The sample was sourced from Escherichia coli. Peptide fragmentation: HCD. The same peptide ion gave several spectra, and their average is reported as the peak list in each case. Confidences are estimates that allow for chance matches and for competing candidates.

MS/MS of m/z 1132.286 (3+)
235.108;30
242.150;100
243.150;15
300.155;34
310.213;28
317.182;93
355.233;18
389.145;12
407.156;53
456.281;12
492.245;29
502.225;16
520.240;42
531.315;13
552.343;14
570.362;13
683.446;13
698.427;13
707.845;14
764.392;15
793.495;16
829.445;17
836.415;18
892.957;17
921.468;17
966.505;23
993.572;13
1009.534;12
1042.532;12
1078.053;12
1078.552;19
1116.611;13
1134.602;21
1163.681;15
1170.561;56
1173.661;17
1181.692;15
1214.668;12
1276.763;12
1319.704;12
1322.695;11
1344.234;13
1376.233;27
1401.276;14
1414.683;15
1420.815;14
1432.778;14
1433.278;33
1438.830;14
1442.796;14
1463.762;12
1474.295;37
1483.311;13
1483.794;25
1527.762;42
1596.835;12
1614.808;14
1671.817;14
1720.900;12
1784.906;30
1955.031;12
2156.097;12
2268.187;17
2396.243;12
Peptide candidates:
#1 SFGDIPLVHGM(+15.99)PFISGIGIEALQNKILTILQG 0.99
PTMs: oxidation on M11 | Explained intensity: 79% | Cleavages seen: 22 of 31
Peak labels: 235.108 is b2; 242.150 is LQ internal; 243.150 is NK internal; 300.155 is y3-NH3; 310.213 is PLV internal; 317.182 is y3; 355.233 is ILQ internal; 389.145 is b4-H2O; 407.156 is b4; 456.281 is TILQ internal; 492.245 is a5; 502.225 is b5-H2O; 520.240 is b5; 531.315 is y5; 707.845 is b13(2+); 764.392 is b14(2+); 829.445 is b8; 836.415 is b16(2+); 892.957 is b17(2+); 921.468 is b18(2+); 966.505 is b9; 1042.532 is b20(2+); 1078.053 is b21(2+); 1078.552 is b21(2+) isotope; 1134.602 is b22(2+); 1170.561 is b11; 1319.704 is b25(2+); 1376.233 is b26(2+); 1414.683 is b13; 1432.778 is b27(2+); 1433.278 is b27(2+) isotope; 1463.762 is b14-CH4SO; 1474.295 is b28-H2O(2+); 1483.311 is b28(2+); 1483.794 is b28(2+) isotope; 1527.762 is b14; 1614.808 is b15; 1671.817 is b16; 1720.900 is b17-CH4SO; 1784.906 is b17; 1955.031 is b19; 2268.187 is b22; 2396.243 is b23